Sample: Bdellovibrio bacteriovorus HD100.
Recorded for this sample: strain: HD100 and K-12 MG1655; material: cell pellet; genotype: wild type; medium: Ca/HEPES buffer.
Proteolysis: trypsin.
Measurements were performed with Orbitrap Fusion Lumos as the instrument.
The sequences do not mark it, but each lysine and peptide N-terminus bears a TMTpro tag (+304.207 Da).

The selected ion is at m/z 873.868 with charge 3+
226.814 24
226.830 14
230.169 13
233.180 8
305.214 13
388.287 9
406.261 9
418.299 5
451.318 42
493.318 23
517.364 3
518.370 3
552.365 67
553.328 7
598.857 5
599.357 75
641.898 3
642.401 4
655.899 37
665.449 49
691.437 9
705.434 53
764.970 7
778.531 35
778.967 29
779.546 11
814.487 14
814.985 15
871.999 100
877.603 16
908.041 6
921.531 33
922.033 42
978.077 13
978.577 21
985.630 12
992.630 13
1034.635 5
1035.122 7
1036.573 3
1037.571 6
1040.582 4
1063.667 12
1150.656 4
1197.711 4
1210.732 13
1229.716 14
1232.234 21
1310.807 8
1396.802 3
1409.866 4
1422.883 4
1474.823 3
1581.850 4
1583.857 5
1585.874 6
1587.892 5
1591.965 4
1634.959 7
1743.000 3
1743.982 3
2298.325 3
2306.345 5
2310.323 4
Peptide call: TFKPDIVFADVLLTK (99%)
Molecular formula: C106[13C]21H206N20[15N]6O31
Calculated mass: 2618.5869 Da
Intensity explained: 76%
Cleavages seen: 13 of 14
Order not shown by the fragments: P4-D5
Labelled peaks:
  872.00 b10^2
  599.36 b5^2
  552.37 y2
  705.43 b7^2
  665.45 y3
  451.32 y1
  922.03 b11^2 isotope
  655.90 b6^2
  778.53 y4
  921.53 b11^2
  778.97 b8^2
  493.32 b3^2
  978.58 b12^2 isotope
  877.60 y5
  814.99 b9^2 isotope
  814.49 b9^2
  1210.73 y8
  978.08 b12^2
  305.21 cleaved tag
  992.63 y6
  1063.67 y7
  985.63 b3
  406.26 b1
  1634.96 y12
  553.33 b2
  1409.87 b7
  1197.71 b5
  1422.88 y10
  1743.00 b10